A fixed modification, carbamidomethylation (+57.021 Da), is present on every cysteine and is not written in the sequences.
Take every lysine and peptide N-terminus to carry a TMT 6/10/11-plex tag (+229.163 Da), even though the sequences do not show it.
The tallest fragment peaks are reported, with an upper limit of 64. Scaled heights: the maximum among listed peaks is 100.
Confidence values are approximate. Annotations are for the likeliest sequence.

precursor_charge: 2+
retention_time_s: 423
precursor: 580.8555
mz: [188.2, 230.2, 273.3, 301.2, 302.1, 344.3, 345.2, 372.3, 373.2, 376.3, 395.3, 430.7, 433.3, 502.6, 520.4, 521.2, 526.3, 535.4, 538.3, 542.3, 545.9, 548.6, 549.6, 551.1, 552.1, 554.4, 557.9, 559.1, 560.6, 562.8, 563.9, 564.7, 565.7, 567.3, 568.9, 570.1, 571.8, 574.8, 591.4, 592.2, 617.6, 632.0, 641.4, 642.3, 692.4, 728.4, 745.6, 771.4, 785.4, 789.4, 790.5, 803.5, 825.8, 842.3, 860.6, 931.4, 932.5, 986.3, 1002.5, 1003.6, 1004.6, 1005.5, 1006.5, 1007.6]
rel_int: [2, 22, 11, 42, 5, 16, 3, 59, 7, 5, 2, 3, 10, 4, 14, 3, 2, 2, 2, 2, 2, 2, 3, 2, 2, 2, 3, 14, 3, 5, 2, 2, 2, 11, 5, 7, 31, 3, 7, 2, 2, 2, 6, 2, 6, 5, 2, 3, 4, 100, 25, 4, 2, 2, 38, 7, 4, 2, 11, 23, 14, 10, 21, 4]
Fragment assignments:
ion	m/z
a1	273.3
b1	301.2
a2	344.3
b2	372.3
b2 isotope	373.2
y1	376.3
y6²⁺	395.3
y2	433.3
y3	520.4
y3 isotope	521.2
precursor-H2O²⁺	571.8
y4	591.4
y4 isotope	592.2
b5	641.4
b5 isotope	642.3
y5	692.4
b6	728.4
y6-H2O	771.4
b7	785.4
y6	789.4
y6 isotope	790.5
y7	860.6
Suggested sequence: AAPTASGK
Probability correct: 99%
PTMs: only the fixed ones | Chemical formula: C45[13C]8H91N11[15N]2O15 | Theoretical neutral mass: 1159.6967 Da | Precursor mass error: -0.2 ppm | Intensity explained: 64% | Bond coverage: 7 of 7 | Protein match: G protein-regulated inducer of neurite outgrowth 1 (GPRIN1, Q7Z2K8) | Neutral mass: 1159.696 Da | Order not shown by the fragments: none

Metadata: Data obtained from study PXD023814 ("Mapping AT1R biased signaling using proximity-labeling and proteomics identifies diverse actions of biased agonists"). The specimen is from Homo sapiens. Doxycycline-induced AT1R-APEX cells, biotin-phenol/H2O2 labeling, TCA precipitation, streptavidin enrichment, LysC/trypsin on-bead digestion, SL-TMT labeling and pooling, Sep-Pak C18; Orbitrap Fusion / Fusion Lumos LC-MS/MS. Conditions of this sample: material: cells (streptavidin-enriched proximity-labeled proteins); genotype: doxycycline-inducible AT1R-APEX overexpression; extract: biotin-streptavidin enrichment; method: TMT multiplexed labeling, Orbitrap. Proteolysis was carried out with trypsin. The fragmentation method was CID. Fragments were measured at unit resolution, so match them within 0.5 m/z.